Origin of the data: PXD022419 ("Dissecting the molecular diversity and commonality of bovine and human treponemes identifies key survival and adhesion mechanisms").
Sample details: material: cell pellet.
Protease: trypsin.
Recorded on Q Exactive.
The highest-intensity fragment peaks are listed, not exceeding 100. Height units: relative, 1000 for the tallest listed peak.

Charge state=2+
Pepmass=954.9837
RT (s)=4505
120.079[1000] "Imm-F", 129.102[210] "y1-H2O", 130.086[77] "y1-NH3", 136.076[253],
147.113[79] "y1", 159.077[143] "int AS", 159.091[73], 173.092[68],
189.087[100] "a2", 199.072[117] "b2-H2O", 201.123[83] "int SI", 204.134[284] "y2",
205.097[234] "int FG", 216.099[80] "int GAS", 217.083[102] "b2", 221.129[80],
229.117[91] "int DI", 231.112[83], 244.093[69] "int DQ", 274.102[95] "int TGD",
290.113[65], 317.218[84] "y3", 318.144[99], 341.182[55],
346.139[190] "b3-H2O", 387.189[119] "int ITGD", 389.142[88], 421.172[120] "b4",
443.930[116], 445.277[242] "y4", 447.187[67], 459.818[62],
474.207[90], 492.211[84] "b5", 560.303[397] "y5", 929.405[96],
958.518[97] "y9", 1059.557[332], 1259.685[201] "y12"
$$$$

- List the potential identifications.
  DTFGASASITGDIIDQLGK 0.99